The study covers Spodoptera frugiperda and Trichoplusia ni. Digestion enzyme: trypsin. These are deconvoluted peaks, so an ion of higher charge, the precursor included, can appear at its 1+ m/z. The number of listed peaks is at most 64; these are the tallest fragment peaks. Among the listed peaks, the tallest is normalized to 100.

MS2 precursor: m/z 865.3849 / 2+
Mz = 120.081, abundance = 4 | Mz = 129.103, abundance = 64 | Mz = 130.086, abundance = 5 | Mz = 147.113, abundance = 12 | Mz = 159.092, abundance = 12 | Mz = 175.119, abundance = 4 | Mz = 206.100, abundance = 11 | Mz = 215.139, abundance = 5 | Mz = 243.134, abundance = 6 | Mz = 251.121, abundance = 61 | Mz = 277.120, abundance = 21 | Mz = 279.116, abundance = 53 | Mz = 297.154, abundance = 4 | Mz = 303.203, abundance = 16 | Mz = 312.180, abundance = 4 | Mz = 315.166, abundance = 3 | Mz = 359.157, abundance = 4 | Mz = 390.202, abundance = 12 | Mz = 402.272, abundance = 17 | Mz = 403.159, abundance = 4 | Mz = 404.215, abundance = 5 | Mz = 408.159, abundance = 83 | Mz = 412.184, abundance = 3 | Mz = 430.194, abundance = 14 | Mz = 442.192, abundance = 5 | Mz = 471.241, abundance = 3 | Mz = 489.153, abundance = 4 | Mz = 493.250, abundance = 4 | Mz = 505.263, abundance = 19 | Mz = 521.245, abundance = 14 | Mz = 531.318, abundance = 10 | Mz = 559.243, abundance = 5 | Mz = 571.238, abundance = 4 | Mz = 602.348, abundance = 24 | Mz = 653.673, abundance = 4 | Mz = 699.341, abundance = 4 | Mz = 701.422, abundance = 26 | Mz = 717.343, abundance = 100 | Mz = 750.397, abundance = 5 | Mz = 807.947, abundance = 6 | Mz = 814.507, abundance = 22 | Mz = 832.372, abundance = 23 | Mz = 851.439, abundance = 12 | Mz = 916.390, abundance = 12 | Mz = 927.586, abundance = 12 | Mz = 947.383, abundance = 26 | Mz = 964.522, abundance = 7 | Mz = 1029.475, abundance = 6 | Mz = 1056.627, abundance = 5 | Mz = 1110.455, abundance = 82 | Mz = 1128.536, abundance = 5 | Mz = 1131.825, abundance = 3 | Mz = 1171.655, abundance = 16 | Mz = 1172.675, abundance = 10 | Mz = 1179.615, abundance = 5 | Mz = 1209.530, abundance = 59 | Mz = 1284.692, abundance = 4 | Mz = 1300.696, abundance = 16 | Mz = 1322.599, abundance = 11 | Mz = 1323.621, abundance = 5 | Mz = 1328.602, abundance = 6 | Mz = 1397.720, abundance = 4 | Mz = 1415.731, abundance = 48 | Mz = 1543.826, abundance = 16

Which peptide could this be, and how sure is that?
MFEIVYDDPDTQEK
Confidence: 99%

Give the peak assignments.
y6 = 717.343, b3 = 408.159, y9 = 1110.455, y1-H2O = 129.103, a2 = 251.121, y10 = 1209.530, b2 = 279.116, y8 = 947.383, y7 = 832.372, internal FE = 277.120, y4 = 505.263, b4 = 521.245, internal FEI = 390.202, y1 = 147.113, y11 = 1322.599, internal EI = 243.134, y1-NH3 = 130.086, internal PDTQ = 442.192, internal EI-CO = 215.139, y3 = 404.215, internal TQE = 359.157, F immonium = 120.081, a4 = 493.250, y6-H2O = 699.341, internal PDTQE = 571.238

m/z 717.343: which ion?
m/z 717.343: y6, the last 6 residues (PDTQEK), charge 1+.